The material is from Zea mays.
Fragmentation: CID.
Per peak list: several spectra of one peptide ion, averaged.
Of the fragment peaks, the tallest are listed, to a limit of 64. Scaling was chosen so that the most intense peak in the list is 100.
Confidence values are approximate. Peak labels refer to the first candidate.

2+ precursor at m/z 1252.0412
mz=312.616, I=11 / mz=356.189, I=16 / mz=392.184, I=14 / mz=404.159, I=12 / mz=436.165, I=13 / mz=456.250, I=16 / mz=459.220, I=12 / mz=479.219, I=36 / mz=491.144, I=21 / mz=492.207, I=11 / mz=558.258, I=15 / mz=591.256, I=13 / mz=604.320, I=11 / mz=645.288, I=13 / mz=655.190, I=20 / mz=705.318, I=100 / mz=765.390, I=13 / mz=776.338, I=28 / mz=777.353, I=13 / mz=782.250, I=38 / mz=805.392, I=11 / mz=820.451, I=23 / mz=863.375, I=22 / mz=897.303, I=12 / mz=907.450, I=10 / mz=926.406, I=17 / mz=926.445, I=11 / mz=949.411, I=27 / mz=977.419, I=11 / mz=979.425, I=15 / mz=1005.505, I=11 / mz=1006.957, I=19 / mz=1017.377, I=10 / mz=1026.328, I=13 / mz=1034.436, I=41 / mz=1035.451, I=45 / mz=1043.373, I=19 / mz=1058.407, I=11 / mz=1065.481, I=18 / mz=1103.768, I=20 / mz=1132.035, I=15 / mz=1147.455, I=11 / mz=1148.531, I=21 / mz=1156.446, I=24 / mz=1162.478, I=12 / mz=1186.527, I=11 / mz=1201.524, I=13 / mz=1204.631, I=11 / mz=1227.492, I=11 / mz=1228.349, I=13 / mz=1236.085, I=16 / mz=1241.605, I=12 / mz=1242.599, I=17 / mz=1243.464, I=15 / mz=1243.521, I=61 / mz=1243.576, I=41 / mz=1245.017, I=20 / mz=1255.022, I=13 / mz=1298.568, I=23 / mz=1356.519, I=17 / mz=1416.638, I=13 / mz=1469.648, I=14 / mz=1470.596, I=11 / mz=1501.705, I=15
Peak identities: y3 +MNK 392.184, y4 +S 479.219, y6 +PE 705.318, y7 +A 776.338, y8 +S 863.375, y10 +GG 977.419, y11 +G 1034.436, y19++ 1006.957, y22++ +DDE 1186.527, b4 491.144, b6 +YQ 782.250, b8 +NF 1043.373, b9 +L 1156.446, b10 +A 1227.492, b11 +E 1356.519, b12 +L 1469.648, y5-NH3 591.256, y11-NH3 1017.377, b8-NH3 1026.328, parent-NH3++ 1243.521, y7 13C 777.353, y11 13C 1035.451
Proposed peptide: MDDEYQNFLAELGGGSAPESMNK (confidence 99%)
Formula: C105H159N27O40S2 | Explained intensity: 48%